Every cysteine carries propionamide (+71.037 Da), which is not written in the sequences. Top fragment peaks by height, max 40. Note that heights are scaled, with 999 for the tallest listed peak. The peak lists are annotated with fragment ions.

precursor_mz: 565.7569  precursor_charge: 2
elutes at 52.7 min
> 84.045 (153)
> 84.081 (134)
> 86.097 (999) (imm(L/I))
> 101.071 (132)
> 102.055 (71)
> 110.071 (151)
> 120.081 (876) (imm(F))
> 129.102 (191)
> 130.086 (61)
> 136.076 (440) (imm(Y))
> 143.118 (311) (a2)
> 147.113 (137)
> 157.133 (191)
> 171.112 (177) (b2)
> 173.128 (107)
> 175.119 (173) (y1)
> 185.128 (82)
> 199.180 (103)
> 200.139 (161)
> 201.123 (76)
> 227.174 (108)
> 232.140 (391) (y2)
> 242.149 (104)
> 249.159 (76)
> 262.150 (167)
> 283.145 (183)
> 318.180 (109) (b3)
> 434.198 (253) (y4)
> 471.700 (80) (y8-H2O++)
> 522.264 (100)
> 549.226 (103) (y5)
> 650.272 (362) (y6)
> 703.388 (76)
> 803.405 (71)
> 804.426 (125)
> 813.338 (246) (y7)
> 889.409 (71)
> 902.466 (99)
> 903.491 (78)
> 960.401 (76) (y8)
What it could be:
1. GLFYTDSN[+0.9840]GR | 0.99
PTMs: deamidation on N8; Formula: C49H71N13O18; Error: -4.2 ppm; Matched intensity: 60%; Backbone bonds with an ion: 7 of 9; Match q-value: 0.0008; Protein match: Lysosomal alpha-mannosidase (MAN2B1, Q29451); Protein positions: 730-739; Order not shown by the fragments: G1-L2, S7-N8

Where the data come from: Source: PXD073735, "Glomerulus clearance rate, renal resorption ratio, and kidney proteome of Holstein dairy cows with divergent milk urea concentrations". The sample under study is from Bos taurus. Experimental condition: strain: German Holstein; material: kidney cortex and medulla; medium: total mixed ration, 15% crude protein. Proteolytic enzyme: trypsin. Instrument = Q Exactive HF.